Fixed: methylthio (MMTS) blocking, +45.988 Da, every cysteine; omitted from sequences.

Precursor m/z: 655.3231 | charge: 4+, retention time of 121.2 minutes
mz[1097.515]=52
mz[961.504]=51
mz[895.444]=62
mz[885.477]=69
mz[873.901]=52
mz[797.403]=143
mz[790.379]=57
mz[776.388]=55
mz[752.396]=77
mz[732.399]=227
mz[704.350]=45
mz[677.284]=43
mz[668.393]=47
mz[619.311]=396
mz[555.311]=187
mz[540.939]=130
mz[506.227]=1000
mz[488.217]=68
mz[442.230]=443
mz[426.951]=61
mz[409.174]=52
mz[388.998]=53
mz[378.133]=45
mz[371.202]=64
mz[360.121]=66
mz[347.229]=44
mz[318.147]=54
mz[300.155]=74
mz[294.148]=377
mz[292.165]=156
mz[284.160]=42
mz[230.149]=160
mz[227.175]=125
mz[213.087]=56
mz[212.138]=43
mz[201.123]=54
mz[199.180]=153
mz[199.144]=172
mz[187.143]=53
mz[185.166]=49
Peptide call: VVYKDFSEENKDDGFLILPDM[+15.9949]K
Reliability: fairly high
Modified residues: oxidation on M21
Chemical formula: C118H180N26O39S
Mass error: +0.4 ppm
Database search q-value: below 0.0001
Species: Saccharomyces cerevisiae
Precursor neutral mass: 2617.263 Da
Order not fixed by the main ion series: Y3-F6, S7-E9, N10-L16, M21-K22
Identified fragments:
ion	m/z
y4	506.227
y4-CH4SO	442.230
y5	619.311
y2	294.148
y6	732.399
y5-CH4SO	555.311
b2	199.144
y2-CH4SO	230.149
int YK	292.165
int LI-CO	199.180
int LI	227.175
b6	752.396
y4-H2O	488.217
int PDM[+15.9949]	360.121
int PD	213.087
y3	409.174
b9	1097.515
y6-CH4SO	668.393

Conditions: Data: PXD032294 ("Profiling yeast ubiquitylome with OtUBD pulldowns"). Organism of origin: Saccharomyces cerevisiae. The sample: material: whole cell lysate, affinity pulldown eluate; medium: YPD; time: mid-exponential phase. Cleavage enzyme: trypsin. Instrument | Q Exactive.